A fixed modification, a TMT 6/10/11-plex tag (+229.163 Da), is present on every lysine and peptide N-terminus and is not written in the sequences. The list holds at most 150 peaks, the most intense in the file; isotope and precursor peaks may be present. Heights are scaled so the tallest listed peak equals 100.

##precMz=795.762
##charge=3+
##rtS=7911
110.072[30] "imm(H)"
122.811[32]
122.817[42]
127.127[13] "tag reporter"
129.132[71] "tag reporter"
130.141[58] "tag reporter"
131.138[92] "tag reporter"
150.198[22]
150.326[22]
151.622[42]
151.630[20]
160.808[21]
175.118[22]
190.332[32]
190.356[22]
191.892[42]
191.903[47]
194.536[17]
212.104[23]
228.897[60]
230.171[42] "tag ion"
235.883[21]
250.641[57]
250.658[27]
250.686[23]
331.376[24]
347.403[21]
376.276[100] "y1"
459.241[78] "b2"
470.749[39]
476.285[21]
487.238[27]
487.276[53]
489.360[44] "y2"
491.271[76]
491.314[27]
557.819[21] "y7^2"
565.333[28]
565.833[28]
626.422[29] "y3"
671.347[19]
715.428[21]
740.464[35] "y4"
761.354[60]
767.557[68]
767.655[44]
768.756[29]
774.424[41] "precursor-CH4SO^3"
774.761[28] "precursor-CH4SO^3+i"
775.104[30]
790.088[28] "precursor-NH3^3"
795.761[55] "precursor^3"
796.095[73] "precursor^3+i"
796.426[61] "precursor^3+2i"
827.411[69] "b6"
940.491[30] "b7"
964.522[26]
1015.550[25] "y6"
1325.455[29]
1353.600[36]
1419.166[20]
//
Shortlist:
- NDPGVDIMSLVM[+15.9949]QNHIK | confident
Modified residues: oxidation on M12 | Share of listed intensity explained: 44% | Cleavages seen: 9 of 16 | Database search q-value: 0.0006 | Taxon: Lacticaseibacillus rhamnosus | Precursor neutral mass: 2384.264 Da | Order not shown by the fragments: N1-D2, P3-D6, M8-L10, M12-Q13

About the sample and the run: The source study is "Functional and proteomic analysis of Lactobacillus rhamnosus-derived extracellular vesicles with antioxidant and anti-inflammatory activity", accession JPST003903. The sample derives from Lacticaseibacillus rhamnosus. Sample details: strain: BS-Pro-8 (KCTC 15876BP); material: bacterial vesicles (extracellular vesicles and cell-derived vesicles, pooled); method: TMT 6-plex, nano-LC C18, Orbitrap Exploris 480; tmt channels: extracellular vesicles and cell-derived vesicles. Enzymatic digestion was performed using trypsin. Method used for fragmentation: HCD.